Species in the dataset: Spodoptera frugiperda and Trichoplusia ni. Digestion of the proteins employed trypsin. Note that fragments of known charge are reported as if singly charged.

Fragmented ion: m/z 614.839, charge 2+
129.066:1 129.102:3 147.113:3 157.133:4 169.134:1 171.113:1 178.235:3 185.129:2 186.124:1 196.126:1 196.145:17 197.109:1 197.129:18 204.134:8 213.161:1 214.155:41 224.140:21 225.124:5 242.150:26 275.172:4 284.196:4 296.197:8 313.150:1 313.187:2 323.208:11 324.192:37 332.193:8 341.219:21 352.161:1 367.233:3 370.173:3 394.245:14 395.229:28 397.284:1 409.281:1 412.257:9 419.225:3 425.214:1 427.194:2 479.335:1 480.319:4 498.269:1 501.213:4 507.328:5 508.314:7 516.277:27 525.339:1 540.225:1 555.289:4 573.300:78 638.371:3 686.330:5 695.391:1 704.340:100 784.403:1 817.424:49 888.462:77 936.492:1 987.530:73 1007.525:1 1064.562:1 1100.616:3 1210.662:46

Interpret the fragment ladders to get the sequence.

With a charge of 2+, the precursor at m/z 614.839 amounts to 1227.663 Da as a neutral molecule.

y ladder (C-terminus first), start = water + proton (19.018):
y1 147.113: +128.095 = K
y2 204.134: +57.021 = G
y3 275.172: +71.038 = A
y4 332.193: +57.021 = G
y5 419.225: +87.032 = S
y6 516.277: +97.052 = P
y7 573.300: +57.023 = G
y8 704.340: +131.040 = M
y9 817.424: +113.084 = L/I
y10 888.462: +71.038 = A
y11 987.530: +99.068 = V
y12 1100.616: +113.086 = L/I
The whole peptide (MH+) lies 128.05 above the last y ion, matching Q

b series, N-terminal residue first, counted from a proton (1.007):
b2 242.150: +241.143 = a gap that may be L/I + Q (this step gives no order)
b3 341.219: +99.069 = V
b4 412.257: +71.038 = A
b5 525.339: +113.082 = L/I

Calculated mass 1227.665 Da; matched peptide QLVAIMGPSGAGK. The mass differences alone cannot distinguish L from I.

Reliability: 99%
Annotation:
129.07: int(GA)
129.10: y1-H2O
147.11: y1
157.13: int(AI-CO)
171.11: int(VA)
185.13: int(AI)
186.12: y2-H2O
204.13: y2
213.16: int(LV)
214.16: a2
224.14: b2-H2O
225.12: b2-NH3
242.15: b2
275.17: y3
284.20: int(LVA)
313.15: int(PSGA)
323.21: b3-H2O
324.19: b3-NH3
332.19: y4
341.22: b3
370.17: int(PSGAG)
394.25: b4-H2O
395.23: b4-NH3
397.28: int(LVAI)
412.26: b4
419.23: y5
498.27: y6-H2O
507.33: b5-H2O
508.31: b5-NH3
516.28: y6
525.34: b5
555.29: y7-H2O
573.30: y7
638.37: b6-H2O
686.33: y8-H2O
695.39: b7-H2O
704.34: y8
817.42: y9
888.46: y10
936.49: b10-H2O
987.53: y11
1064.56: b12-H2O
1100.62: y12